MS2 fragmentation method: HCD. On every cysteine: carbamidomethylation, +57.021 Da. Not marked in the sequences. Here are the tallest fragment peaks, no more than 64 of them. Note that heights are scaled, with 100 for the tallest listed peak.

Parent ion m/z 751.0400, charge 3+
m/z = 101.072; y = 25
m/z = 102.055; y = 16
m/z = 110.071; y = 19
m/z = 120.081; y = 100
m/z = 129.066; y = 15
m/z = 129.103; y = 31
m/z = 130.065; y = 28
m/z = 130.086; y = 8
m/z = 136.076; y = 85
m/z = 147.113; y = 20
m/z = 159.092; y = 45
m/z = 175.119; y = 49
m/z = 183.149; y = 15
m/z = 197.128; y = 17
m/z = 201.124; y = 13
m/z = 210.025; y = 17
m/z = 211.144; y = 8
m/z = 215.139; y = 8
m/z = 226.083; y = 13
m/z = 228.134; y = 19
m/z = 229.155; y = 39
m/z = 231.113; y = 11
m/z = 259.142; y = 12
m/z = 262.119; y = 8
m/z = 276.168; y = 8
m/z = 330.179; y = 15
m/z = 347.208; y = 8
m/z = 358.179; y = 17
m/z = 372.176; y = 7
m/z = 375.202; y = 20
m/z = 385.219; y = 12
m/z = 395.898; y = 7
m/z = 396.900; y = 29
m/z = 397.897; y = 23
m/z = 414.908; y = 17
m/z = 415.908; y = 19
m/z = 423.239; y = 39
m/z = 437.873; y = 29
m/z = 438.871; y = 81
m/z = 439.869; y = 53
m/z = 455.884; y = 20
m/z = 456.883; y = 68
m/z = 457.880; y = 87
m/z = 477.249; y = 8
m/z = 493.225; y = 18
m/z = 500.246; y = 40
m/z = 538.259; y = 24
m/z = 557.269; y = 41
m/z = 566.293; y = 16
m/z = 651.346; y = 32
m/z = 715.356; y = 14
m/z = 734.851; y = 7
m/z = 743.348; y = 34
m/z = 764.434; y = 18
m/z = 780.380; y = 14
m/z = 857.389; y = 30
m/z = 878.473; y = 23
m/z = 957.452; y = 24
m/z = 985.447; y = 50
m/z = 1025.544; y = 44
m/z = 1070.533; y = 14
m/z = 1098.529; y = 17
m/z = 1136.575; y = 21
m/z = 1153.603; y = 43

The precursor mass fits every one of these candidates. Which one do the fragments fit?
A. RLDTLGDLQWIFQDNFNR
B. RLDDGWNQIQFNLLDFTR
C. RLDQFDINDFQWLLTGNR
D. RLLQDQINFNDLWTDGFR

Candidate B: RLDDGWNQIQFNLLDFTR. Count of matched b and y ions: 2 for A, 18 for B, 2 for C and 1 for D.

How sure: probable, 90%
Explained peaks:
| m/z | ion |
|---|---|
| 101.072 | immonium Q |
| 120.081 | immonium F |
| 159.092 | immonium W |
| 175.119 | y1 |
| 228.134 | int. NL |
| 259.142 | y2-NH3 |
| 262.119 | int. FN |
| 276.168 | y2 |
| 372.176 | b6²⁺ |
| 375.202 | int. FNL |
| 385.219 | b3 |
| 423.239 | y3 |
| 493.225 | b8²⁺ |
| 500.246 | b4 |
| 538.259 | y4 |
| 557.269 | b5 |
| 651.346 | y5 |
| 715.356 | a6 |
| 743.348 | b6 |
| 764.434 | y6 |
| 857.389 | b7 |
| 878.473 | y7 |
| 957.452 | a8 |
| 985.447 | b8 |
| 1025.544 | y8 |
| 1070.533 | a9 |
| 1098.529 | b9 |
| 1136.575 | y9-NH3 |
| 1153.603 | y9 |